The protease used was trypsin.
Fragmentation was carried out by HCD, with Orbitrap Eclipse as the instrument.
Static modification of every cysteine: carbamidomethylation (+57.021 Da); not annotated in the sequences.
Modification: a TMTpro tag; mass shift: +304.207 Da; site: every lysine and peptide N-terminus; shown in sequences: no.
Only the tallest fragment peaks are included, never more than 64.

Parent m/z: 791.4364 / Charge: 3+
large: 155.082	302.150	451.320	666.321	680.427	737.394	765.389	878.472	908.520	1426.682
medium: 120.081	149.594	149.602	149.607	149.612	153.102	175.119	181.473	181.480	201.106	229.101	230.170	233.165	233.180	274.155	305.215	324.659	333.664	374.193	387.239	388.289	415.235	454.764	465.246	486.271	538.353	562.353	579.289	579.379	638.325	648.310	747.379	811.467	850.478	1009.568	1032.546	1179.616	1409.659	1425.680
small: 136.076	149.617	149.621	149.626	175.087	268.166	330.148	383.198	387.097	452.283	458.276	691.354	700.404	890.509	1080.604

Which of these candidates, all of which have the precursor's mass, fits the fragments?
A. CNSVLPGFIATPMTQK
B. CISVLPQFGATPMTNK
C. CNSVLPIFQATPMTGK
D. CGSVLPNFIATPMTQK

Chosen: A (CNSVLPGFIATPMTQK).

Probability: 99%
Explained peaks: [(120.081, "imm. F"), (155.082, "int PG"), (201.106, "int PM-CO"), (229.101, "int PM"), (268.166, "int LPG"), (302.150, "int PGF"), (305.215, "whole tag"), (330.148, "int TPM"), (415.235, "int LPGF"), (451.320, "y1"), (454.764, "y5++"), (465.246, "b1"), (486.271, "int PGFIA"), (562.353, "y2-NH3"), (579.289, "b2"), (579.379, "y2"), (638.325, "a3"), (648.310, "b3-H2O"), (666.321, "b3"), (680.427, "y3"), (737.394, "a4"), (747.379, "b4-H2O"), (765.389, "b4"), (811.467, "y4"), (850.478, "a5"), (878.472, "b5"), (890.509, "y5-H2O"), (908.520, "y5"), (1009.568, "y6"), (1032.546, "b7"), (1080.604, "y7"), (1179.616, "b8")]